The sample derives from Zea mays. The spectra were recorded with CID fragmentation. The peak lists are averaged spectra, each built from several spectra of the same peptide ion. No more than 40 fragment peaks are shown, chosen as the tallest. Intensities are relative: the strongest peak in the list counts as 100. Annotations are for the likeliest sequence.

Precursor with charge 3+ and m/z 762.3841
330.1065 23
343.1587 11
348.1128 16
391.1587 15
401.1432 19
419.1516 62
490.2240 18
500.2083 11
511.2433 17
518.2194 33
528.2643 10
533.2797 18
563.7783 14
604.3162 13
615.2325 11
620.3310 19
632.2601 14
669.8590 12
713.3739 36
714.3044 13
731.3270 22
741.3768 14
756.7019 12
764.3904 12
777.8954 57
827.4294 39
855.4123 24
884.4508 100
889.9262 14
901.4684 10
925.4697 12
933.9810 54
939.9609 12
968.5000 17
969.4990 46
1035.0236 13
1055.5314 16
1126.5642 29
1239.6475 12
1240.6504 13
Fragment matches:
330.11 b3-H2O
343.16 internal NVE
348.11 b3
391.16 a4
401.14 b4-H2O
419.15 b4
490.22 a5
500.21 b5-H2O
518.22 b5
528.26 y10^2
533.28 y5
563.78 y11^2
604.32 y6
615.23 b6-NH3
620.33 y12^2
632.26 b6
669.86 y13^2
713.37 y14^2
714.30 b7-NH3
731.33 b7
741.38 y7
756.70 p-NH3^3
777.90 y15^2
827.43 y16^2
855.41 y8
884.45 y17^2
925.47 y18-NH3^2
933.98 y18^2
968.50 y9
969.50 y19^2
1035.02 y20^2
1055.53 y10
1126.56 y11
1239.65 y12
1240.65 y12+i
Top hit: N[Deamidated]TMAVNVESVIASINHAGAVMR (very strong, 99%)
Share of listed intensity explained: 93% | Bonds covered: 16 of 21